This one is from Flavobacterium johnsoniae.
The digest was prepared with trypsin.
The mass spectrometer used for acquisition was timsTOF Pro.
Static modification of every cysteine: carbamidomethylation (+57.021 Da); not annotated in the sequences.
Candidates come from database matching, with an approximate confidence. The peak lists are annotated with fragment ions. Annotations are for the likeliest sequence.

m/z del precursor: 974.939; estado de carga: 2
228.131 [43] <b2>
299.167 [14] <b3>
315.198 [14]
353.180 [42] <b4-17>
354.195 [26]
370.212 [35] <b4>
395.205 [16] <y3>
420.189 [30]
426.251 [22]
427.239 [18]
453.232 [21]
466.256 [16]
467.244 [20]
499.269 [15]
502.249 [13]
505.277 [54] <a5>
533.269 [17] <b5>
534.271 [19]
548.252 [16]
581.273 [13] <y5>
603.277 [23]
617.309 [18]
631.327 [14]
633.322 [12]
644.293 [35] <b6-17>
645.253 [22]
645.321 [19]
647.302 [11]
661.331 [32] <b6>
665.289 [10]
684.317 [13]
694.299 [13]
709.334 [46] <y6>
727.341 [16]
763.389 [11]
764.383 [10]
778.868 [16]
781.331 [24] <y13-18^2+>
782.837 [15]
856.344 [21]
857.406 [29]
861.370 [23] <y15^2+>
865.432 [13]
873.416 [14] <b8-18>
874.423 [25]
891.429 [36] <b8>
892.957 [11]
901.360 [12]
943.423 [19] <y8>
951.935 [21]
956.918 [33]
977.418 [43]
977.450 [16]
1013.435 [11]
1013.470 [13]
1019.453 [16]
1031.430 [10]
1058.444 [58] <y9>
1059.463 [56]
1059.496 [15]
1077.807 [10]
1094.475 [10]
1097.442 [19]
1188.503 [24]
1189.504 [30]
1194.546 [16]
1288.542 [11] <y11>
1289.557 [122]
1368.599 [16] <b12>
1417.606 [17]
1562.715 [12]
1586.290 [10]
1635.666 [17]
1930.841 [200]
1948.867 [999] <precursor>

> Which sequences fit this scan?
INAAYQTEN[Deamidated]SFQDAGYR
Confidence: 99%
Other possibilities: -

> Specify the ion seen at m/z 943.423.
Ion: y8. m/z: 943.423. Corresponds to the last 8 residues (SFQDAGYR), charge 1+.

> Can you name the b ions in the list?
b2, b3, b4, b5, b6, b8 and b12.

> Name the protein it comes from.
Iron complex outermembrane recepter protein (SAMN05444388_10522, A0A1M5NIL7), residues 290 to 306.

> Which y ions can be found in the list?
y3, y5, y6, y8, y9, y11 and y15.